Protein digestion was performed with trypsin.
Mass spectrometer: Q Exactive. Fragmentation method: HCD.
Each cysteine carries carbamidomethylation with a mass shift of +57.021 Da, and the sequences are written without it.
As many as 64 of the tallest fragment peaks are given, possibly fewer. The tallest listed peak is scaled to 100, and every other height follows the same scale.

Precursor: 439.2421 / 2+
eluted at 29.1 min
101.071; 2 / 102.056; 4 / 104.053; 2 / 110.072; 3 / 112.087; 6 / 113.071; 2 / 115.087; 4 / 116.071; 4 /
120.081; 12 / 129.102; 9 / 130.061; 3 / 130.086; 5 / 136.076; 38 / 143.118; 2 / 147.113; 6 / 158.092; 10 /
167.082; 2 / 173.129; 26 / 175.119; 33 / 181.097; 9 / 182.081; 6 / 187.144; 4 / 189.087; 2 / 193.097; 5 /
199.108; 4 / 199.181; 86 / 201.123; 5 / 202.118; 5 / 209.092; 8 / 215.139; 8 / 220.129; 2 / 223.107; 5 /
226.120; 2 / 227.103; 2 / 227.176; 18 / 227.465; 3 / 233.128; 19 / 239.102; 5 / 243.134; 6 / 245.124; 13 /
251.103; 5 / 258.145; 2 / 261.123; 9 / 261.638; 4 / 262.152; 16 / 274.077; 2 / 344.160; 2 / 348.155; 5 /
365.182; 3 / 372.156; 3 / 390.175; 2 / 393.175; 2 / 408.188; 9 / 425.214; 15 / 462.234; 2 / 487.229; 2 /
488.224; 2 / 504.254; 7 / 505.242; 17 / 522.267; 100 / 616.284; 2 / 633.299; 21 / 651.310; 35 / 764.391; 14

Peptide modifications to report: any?
Negative.

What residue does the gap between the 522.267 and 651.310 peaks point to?
Gap 129.043: glutamate (E), residue mass 129.043.

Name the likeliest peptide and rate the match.
#1 IIEPYSR (confidence 0.99)

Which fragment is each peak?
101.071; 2 unassigned / 102.056; 4 imm E / 104.053; 2 unassigned / 110.072; 3 unassigned / 112.087; 6 imm R-NH3 / 113.071; 2 unassigned / 115.087; 4 unassigned / 116.071; 4 unassigned /
120.081; 12 unassigned / 129.102; 9 unassigned / 130.061; 3 unassigned / 130.086; 5 unassigned / 136.076; 38 imm Y / 143.118; 2 unassigned / 147.113; 6 unassigned / 158.092; 10 y1-NH3 /
167.082; 2 unassigned / 173.129; 26 unassigned / 175.119; 33 y1 / 181.097; 9 unassigned / 182.081; 6 unassigned / 187.144; 4 unassigned / 189.087; 2 unassigned / 193.097; 5 unassigned /
199.108; 4 internal-EP-CO / 199.181; 86 a2 / 201.123; 5 unassigned / 202.118; 5 unassigned / 209.092; 8 internal-EP-H2O / 215.139; 8 internal-IE-CO / 220.129; 2 unassigned / 223.107; 5 internal-YS-CO /
226.120; 2 unassigned / 227.103; 2 internal-EP / 227.176; 18 b2 / 227.465; 3 unassigned / 233.128; 19 internal-PY-CO / 239.102; 5 unassigned / 243.134; 6 internal-IE / 245.124; 13 y2-NH3 /
251.103; 5 internal-YS / 258.145; 2 unassigned / 261.123; 9 internal-PY / 261.638; 4 y4 2+ / 262.152; 16 y2 / 274.077; 2 unassigned / 344.160; 2 unassigned / 348.155; 5 internal-PYS /
365.182; 3 unassigned / 372.156; 3 unassigned / 390.175; 2 unassigned / 393.175; 2 unassigned / 408.188; 9 y3-NH3 / 425.214; 15 y3 / 462.234; 2 unassigned / 487.229; 2 unassigned /
488.224; 2 unassigned / 504.254; 7 y4-H2O / 505.242; 17 y4-NH3 / 522.267; 100 y4 / 616.284; 2 unassigned / 633.299; 21 y5-H2O / 651.310; 35 y5 / 764.391; 14 y6

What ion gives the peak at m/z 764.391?
The signal at m/z 764.391 corresponds to y6, namely the last 6 residues (IEPYSR), charge 1+.